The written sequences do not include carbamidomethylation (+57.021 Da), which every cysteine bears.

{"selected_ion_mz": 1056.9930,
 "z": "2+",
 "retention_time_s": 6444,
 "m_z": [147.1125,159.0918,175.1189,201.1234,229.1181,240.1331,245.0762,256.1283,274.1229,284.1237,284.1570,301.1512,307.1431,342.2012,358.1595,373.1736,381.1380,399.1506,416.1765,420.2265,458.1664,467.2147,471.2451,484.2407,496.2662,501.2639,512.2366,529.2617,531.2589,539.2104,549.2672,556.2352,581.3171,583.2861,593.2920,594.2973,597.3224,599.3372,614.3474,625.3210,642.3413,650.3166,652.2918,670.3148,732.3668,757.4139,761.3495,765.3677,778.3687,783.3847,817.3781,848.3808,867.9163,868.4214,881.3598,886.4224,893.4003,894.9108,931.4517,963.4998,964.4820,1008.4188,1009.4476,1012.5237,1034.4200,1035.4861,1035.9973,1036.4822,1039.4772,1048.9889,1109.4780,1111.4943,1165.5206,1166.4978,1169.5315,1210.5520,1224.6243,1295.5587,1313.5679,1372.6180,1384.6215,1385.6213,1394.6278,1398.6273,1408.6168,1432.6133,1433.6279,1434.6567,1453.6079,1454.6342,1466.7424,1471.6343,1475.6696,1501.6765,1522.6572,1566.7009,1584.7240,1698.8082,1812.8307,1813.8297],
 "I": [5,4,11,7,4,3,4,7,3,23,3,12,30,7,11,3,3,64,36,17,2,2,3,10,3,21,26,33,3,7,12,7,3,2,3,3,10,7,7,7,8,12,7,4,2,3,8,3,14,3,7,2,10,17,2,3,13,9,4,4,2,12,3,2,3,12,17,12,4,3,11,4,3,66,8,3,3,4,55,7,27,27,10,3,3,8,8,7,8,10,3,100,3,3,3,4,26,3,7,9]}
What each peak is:
y1+ 147.1125
internal-IS 201.1234
internal-DL 229.1181
internal-ED 245.0762
internal-IC 274.1229
b2-NH3+ 284.1237
b2+ 301.1512
y2+ 307.1431
internal-DLI 342.2012
internal-EDL 358.1595
b3-NH3+ 399.1506
b3+ 416.1765
y3+ 420.2265
internal-EDLI 471.2451
a4+ 501.2639
b4-NH3+ 512.2366
b4+ 529.2617
y4-H2O+ 531.2589
y4+ 549.2672
a5+ 614.3474
b5-NH3+ 625.3210
b5+ 642.3413
y5+ 650.3166
y6-NH3+ 761.3495
y6+ 778.3687
b7-NH3+ 783.3847
y7+ 893.4003
b16-H2O++ 894.9108
y8+ 1008.4188
y9+ 1109.4780
y10+ 1166.4978
y11-H2O+ 1295.5587
y11+ 1313.5679
y13-H2O+ 1453.6079
y13+ 1471.6343
y14-H2O+ 1566.7009
y14+ 1584.7240
y16+ 1812.8307
y16+ isotope 1813.8297
First choice: [Carbamyl]-KEDLISAFGTDDQTEICK
Confidence: 95%
Elemental formula: C88H141N23O35S | Calculated mass: 2111.9681 Da | Error: +1.6 ppm | Share of listed intensity explained: 66% | Bond coverage: 15 of 17

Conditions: The sample was sourced from Homo sapiens. The digesting enzyme was trypsin. The fragments were produced by HCD.